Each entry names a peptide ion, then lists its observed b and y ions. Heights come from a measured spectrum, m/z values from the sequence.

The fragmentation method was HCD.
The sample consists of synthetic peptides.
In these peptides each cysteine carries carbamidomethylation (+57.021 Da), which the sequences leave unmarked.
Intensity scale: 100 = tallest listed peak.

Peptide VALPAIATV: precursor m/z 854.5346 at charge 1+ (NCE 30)
  171.1128,11 [b2]
  219.1339,8 [y2]
  284.1969,17 [b3]
  381.2496,19 [b4]
  403.2551,4 [y4]
  452.2867,100 [b5]
  565.3708,32 [b6]
  571.3450,82 [y6]
  636.4079,15 [b7]
  684.4291,11 [y7]
  737.4556,4 [b8]

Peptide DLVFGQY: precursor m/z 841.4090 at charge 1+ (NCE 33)
  182.0812,6 [y1]
  229.1183,100 [b2]
  310.1397,18 [y2]
  328.1867,68 [b3]
  367.1612,8 [y3]
  475.2551,5 [b4]
  514.2296,12 [y4]
  532.2766,4 [b5]
  660.3351,2 [b6]

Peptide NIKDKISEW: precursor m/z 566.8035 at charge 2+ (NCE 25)
  205.0972,44 [y1]
  228.1343,31 [b2]
  334.1397,9 [y2]
  421.1718,7 [y3]
  453.2400,32 [y7++]
  464.7585,32 [b8++]
  471.2562,5 [b4]
  509.7820,26 [y8++]
  534.2559,3 [y4]
  599.3511,6 [b5]
  662.3508,5 [y5]
  712.4352,18 [b6]
  777.3777,37 [y6]
  799.4672,17 [b7]
  905.4727,100 [y7]
  928.5098,25 [b8]

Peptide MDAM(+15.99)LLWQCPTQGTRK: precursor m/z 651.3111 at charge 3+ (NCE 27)
  147.1128,5 [y1]
  247.0747,42 [b2]
  318.1118,24 [b3]
  394.2247,21 [y7++]
  461.2831,11 [y4]
  465.1472,17 [b4]
  474.2400,20 [y8++]
  538.2693,20 [y9++]
  578.2313,16 [b5]
  589.3416,13 [y5]
  631.3090,100 [y10++]
  687.8510,78 [y11++]
  690.3893,9 [y6]
  691.3154,17 [b6]
  744.3930,87 [y12++]
  787.4421,80 [y7]
  817.9107,33 [y13++]
  853.4293,62 [y14++]
  877.3947,7 [b7]
  910.9427,82 [y15++]
  947.4727,38 [y8]
  1005.4532,4 [b8]
  1075.5312,22 [y9]
  1261.6106,19 [y10]
  1374.6947,3 [y11]

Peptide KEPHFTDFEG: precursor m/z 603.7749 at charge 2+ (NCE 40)
  205.0819,21 [y2]
  258.1448,48 [b2]
  320.1661,21 [b5++]
  352.1503,10 [y3]
  355.1976,10 [b3]
  370.6899,17 [b6++]
  428.2034,100 [b7++]
  492.2565,93 [b4]
  639.3250,28 [b5]
  740.3726,14 [b6]
  852.3522,7 [y7]
  855.3995,72 [b7]
  949.4050,7 [y8]
  1002.4680,10 [b8]

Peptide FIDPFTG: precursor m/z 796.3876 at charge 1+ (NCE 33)
  177.0870,9 [y2]
  261.1598,13 [b2]
  324.1554,19 [y3]
  376.1867,32 [b3]
  421.2082,100 [y4]
  473.2395,10 [b4]
  536.2351,27 [y5]
  620.3079,9 [b5]
  721.3555,11 [b6]

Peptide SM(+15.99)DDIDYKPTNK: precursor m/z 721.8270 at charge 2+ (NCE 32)
  147.1128,8 [y1]
  235.0747,36 [b2]
  261.1557,14 [y2]
  350.1017,15 [b3]
  362.2034,8 [y3]
  375.7109,1 [y6++]
  459.2562,100 [y4]
  465.1286,37 [b4]
  489.7664,3 [y8++]
  547.2798,3 [y9++]
  578.2126,7 [b5]
  587.3511,20 [y5]
  604.7933,6 [y10++]
  678.3110,2 [y11++]
  693.2396,7 [b6]
  750.4145,25 [y6]
  856.3029,3 [b7]
  865.4414,36 [y7]
  978.5255,13 [y8]
  1093.5524,10 [y9]
  1208.5793,24 [y10]

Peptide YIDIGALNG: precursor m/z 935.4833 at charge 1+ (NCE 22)
  190.0822,5 [y2]
  277.1547,3 [b2]
  303.1663,5 [y3]
  374.2034,4 [y4]
  392.1816,21 [b3]
  431.2249,24 [y5]
  505.2657,14 [b4]
  544.3090,25 [y6]
  562.2871,14 [b5]
  633.3243,100 [b6]
  659.3359,22 [y7]
  746.4083,85 [b7]
  772.4199,1 [y8]
  860.4512,34 [b8]

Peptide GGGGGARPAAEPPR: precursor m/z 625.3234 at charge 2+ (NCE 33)
  175.1190,16 [y1]
  229.0931,1 [b4]
  272.1717,2 [y2]
  286.1146,2 [b5]
  357.1517,2 [b6]
  369.2245,100 [y3]
  441.2148,2 [b11++]
  489.7412,2 [b12++]
  498.2671,2 [y4]
  513.2528,10 [b7]
  568.3020,1 [y12++]
  569.3042,2 [y5]
  737.3940,26 [y7]
  752.3798,5 [b10]
  881.4224,92 [b11]
  978.4752,2 [b12]
  1075.5280,4 [b13]